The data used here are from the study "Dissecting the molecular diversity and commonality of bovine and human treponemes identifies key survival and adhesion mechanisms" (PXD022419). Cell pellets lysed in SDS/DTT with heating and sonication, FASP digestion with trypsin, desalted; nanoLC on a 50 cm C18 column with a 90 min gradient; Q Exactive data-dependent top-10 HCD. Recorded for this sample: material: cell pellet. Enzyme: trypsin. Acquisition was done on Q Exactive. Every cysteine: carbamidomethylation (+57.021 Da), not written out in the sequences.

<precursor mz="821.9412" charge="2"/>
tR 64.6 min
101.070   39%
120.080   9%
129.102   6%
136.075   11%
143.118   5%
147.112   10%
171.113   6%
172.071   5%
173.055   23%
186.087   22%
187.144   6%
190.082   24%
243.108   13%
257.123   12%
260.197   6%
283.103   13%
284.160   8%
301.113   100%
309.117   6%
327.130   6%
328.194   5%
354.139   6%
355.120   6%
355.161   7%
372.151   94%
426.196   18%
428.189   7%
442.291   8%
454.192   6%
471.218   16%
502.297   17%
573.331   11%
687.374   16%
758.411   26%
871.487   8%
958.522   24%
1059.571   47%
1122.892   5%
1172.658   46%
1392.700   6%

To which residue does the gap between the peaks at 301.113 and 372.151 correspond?
Observed 71.038, residue mass 71.037, matched to alanine (A).

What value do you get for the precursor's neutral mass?
Multiplying (m/z − 1.00728) by 2 gives a neutral mass of 1641.868 Da.

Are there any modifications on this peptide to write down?
No, none.

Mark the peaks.
147.112  y1+ +K
260.197  y2+ +L
502.297  y5+ +GNA
573.331  y6+ +A
687.374  y7+ +N
758.411  y8+ +A
871.487  y9+ +L
958.522  y10+ +S
1059.571  y11+ +T
1172.658  y12+ +I
173.055  b2+ +DG
301.113  b3+ +Q
372.151  b4+ +A
471.218  b5+ +V
129.102  y1-H2O+
283.103  b3-H2O+
354.139  b4-H2O+
355.120  b4-NH3+
454.192  b5-NH3+
143.118  internal-AV-CO
171.113  internal-AV
172.071  internal-GN
186.087  internal-GQ
243.108  internal-NAG
257.123  internal-GQA
101.070  imm(Q)

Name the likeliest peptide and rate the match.
DGQAVITSLANAGNALK
Match confidence: 0.99

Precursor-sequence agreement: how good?
The calculated m/z is 821.9416, so the error is -0.5 ppm.

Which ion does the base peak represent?
At m/z 301.113: b3+, corresponding to the first 3 residues (DGQ), charge 1+.

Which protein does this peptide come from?
Carbamate kinase (HMPREF9195_01152, A0AA87TGI9, Treponema medium), residues 288 to 304.